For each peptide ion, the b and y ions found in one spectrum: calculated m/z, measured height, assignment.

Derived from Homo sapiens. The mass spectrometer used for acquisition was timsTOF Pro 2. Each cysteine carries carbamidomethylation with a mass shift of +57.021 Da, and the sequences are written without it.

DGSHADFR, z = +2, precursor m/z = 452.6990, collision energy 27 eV
322.187		100 "y2"
397.147		24 "b4"
437.214		19 "y3"
468.184		14 "b5"
508.251		24 "y4"
583.211		15 "b6"
645.310		14 "y5"
730.279		11 "b7"
732.342		11 "y6"
789.364		8 "y7"

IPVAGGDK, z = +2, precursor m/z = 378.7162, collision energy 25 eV
262.140		79 "y2"
319.161		48 "y3"
376.183		67 "y4"
447.220		100 "y5"
546.288		97 "y6"
643.341		64 "y7"

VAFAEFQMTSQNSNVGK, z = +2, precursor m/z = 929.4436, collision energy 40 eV
303.203		100 "y3"
318.181		16 "b3"
389.218		62 "b4"
417.246		34 "y4"
504.278		15 "y5"
518.261		56 "b5"
618.321		73 "y6"
665.329		27 "b6"
746.379		48 "y7"
793.388		51 "b7"
924.428		13 "b8"
934.459		27 "y9"
1065.499		13 "y10"
1193.558		28 "y11"
1340.626		46 "y12"

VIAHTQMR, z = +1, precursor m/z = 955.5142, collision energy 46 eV
306.159		52 "y2"
421.256		39 "b4"
650.362		43 "b6"
672.325		100 "y5"
781.403		41 "b7"

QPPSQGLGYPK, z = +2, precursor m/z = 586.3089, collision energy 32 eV
244.166		100 "y2"
407.229		66 "y3"
410.203		33 "b4"
464.250		75 "y4"
577.334		75 "y5"
634.356		47 "y6"
762.414		53 "y7"
849.446		12 "y8"
946.499		52 "y9"

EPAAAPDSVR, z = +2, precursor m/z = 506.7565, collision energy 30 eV
227.103		19 "b2"
274.187		10 "y2"
298.140		9 "b3"
361.219		16 "y3"
440.214		19 "b5"
476.246		16 "y4"
573.299		100 "y5"
644.336		24 "y6"
715.373		32 "y7"
786.410		45 "y8"
883.463		8 "y9"

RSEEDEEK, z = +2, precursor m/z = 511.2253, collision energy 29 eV
373.183		53 "b3"
405.198		26 "y3"
502.226		81 "b4"
520.225		55 "y4"
617.253		43 "b5"
746.295		100 "b6"
865.342		11 "y7"
875.338		12 "b7"